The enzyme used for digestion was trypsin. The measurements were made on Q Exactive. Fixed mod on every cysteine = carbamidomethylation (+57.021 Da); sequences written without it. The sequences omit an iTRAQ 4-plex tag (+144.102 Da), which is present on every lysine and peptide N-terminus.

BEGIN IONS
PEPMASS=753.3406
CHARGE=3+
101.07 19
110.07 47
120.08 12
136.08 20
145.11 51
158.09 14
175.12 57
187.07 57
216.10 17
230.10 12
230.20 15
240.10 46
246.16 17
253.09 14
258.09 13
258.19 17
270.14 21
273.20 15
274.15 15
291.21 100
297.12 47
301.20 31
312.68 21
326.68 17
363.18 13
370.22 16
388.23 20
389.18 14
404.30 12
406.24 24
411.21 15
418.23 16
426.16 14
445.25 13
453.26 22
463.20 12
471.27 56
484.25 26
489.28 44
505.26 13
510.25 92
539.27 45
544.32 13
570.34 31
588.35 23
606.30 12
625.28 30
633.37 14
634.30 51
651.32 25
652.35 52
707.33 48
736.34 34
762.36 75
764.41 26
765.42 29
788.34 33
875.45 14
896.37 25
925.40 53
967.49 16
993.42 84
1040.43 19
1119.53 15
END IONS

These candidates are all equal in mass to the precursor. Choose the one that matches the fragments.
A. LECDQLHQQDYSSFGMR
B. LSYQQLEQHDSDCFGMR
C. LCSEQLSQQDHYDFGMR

C = LCSEQLSQQDHYDFGMR. Looking at matched b and y ions, we get 4 for A, 5 for B and 14 for C.

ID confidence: very strong
Peak labels: y_4+ (510.25), b_5+ (762.36), y_1+ (175.12), y_7+ (925.40), b_4+ (634.30), whole tag (145.11), immonium H (110.07), y_6+ (788.34), y_5+ (625.28), immonium Y (136.08), immonium Q (101.07), y_8+ (1040.43), b_1+ (258.19), b_2+ (418.23), a_1+ (230.20), y_1-NH3+ (158.09), b_6+ (875.45), y_3+ (363.18), b_3+ (505.26), a_4+ (606.30), y_7++ (463.20), immonium F (120.08)